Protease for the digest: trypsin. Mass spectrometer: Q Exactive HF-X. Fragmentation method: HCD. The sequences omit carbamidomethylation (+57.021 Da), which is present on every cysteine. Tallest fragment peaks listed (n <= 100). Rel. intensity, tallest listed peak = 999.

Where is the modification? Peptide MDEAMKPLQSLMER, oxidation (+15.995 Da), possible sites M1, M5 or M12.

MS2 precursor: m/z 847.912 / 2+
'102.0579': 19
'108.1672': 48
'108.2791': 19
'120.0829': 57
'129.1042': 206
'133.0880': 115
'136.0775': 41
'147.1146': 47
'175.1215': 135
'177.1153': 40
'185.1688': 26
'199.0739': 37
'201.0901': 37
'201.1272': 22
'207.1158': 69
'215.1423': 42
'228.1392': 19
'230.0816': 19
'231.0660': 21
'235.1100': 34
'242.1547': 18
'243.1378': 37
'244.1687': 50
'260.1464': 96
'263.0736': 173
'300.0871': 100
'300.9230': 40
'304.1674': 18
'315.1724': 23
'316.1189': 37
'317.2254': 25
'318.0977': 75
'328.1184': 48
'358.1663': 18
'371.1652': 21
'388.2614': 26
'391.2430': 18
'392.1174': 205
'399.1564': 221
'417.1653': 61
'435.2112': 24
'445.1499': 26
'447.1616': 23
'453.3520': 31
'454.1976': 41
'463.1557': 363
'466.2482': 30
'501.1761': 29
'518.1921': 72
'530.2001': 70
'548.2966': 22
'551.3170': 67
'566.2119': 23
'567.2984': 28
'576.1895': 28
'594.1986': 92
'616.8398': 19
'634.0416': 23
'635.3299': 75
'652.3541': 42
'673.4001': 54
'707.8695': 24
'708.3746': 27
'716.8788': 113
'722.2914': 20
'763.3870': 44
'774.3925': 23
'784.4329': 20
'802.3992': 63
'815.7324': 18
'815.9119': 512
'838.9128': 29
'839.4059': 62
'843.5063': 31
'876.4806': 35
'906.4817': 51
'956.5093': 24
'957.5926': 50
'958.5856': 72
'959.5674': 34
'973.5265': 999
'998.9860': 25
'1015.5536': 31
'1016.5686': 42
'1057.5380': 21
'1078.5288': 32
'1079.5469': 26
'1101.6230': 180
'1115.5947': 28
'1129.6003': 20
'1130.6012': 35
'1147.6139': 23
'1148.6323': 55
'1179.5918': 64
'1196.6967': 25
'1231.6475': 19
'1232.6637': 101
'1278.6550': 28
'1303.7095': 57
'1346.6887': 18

M1 bears the modification, and the peptide is M[Oxidation]DEAMKPLQSLMER. Compatible with b2 at 263.0736, b3 at 392.1174 and b4 at 463.1557: M1. Not compatible: M5. A modification at M1 accounts for b3 at 392.1174, b4 at 463.1557 and y8 at 973.5265, whereas one at M12 does not.

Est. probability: 99%
Annotated peaks: 175.1215 is y1; 304.1674 is y2; 435.2112 is y3; 548.2966 is y4; 635.3299 is y5; 763.3870 is y6; 876.4806 is y7; 973.5265 is y8; 1101.6230 is y9; 551.3170 is y9++; 1232.6637 is y10; 616.8398 is y10++; 1303.7095 is y11; 652.3541 is y11++; 716.8788 is y12++; 774.3925 is y13++; 263.0736 is b2; 392.1174 is b3; 463.1557 is b4; 594.1986 is b5; 722.2914 is b6; 956.5093 is y8-NH3; 707.8695 is y12-H2O++; 199.0739 is b2-CH4SO; 328.1184 is b3-CH4SO; 399.1564 is b4-CH4SO; 445.1499 is b4-H2O; 530.2001 is b5-CH4SO; 576.1895 is b5-H2O; 815.9119 is p-CH4SO++; 838.9128 is p-H2O++; 839.4059 is p-NH3++; 201.0901 is internal EA; 201.1272 is internal SL; 242.1547 is internal LQ; 260.1464 is internal MK; 316.1189 is internal DEA; 447.1616 is internal DEAM; 102.0579 is E immonium; 708.3746 is y12-H2O++ M+1